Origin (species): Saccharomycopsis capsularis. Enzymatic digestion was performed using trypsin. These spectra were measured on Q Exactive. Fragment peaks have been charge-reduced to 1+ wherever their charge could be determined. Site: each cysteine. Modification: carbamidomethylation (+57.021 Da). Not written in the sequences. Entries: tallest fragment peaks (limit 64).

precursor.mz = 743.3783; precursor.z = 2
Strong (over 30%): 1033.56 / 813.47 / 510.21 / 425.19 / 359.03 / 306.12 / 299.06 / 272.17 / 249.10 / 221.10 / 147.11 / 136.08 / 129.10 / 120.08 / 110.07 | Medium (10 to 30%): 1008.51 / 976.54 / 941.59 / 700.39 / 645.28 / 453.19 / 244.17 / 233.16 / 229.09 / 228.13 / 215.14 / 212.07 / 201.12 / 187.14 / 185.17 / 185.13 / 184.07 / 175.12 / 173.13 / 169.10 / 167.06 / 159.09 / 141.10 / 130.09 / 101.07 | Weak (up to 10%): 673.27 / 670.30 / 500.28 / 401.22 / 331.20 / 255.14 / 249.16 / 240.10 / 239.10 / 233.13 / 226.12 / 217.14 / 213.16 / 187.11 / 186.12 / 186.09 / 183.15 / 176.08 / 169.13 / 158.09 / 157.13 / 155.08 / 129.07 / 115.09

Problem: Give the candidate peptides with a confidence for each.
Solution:
* (pyro)-QHGFAYVSIVEPR	near certain

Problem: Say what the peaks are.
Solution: 175.12 is y1 | 272.17 is y2 | 401.22 is y3 | 500.28 is y4 | 700.39 is y6 | 1033.56 is y9 | 249.10 is b2 | 306.12 is b3 | 453.19 is b4 | 158.09 is y1-17 | 255.14 is y2-17 | 221.10 is a2 | 425.19 is a4 | 169.10 is internal VS-18 | 173.13 is internal SI-28 | 185.17 is internal IV-28 | 187.11 is internal VS | 201.12 is internal SI | 213.16 is internal IV | 101.07 is Q immonium | 110.07 is H immonium | 120.08 is F immonium | 136.08 is Y immonium